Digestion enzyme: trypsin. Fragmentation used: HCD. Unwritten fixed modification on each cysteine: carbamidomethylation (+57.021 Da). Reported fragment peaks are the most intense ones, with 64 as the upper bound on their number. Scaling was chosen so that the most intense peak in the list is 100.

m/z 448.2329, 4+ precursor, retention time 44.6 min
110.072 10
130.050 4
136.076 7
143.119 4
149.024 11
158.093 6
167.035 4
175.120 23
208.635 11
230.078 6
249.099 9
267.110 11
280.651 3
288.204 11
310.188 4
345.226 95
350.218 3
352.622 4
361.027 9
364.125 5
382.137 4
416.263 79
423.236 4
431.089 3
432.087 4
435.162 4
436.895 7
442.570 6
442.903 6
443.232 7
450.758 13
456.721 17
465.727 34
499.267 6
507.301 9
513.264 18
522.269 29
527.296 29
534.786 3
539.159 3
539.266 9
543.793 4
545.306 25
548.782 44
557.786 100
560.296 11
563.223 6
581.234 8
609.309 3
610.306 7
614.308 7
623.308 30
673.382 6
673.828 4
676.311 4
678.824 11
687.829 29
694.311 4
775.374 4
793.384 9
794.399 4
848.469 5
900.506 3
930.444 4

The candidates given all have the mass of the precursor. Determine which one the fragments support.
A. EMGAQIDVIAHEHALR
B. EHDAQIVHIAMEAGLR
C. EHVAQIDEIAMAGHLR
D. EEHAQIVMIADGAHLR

EHDAQIVHIAMEAGLR (B). Matched b and y ions stand at 3 for A, 19 for B, 6 for C and 3 for D.

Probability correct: 99%
Assignments: 175.120 y1 +R, 288.204 y2 +L, 345.226 y3 +G, 416.263 y4 +A, 208.635 y4++, 545.306 y5 +E, 499.267 y9++, 267.110 b2 +EH, 382.137 b3 +D, 581.234 b5 +AQ, 694.311 b6 +I, 793.384 b7 +V, 930.444 b8 +H, 465.727 b8++, 522.269 b9++ +I, 557.786 b10++ +A, 623.308 b11++ +M, 687.829 b12++ +E, 539.266 b15+++ +AGL, 158.093 y1-NH3, 527.296 y5-H2O, 249.099 b2-H2O, 364.125 b3-H2O, 435.162 b4-H2O, 563.223 b5-H2O, 676.311 b6-H2O, 775.374 b7-H2O, 456.721 b8-H2O++, 513.264 b9-H2O++, 548.782 b10-H2O++, 614.308 b11-H2O++, 678.824 b12-H2O++, 350.218 int IVH, 110.072 H immonium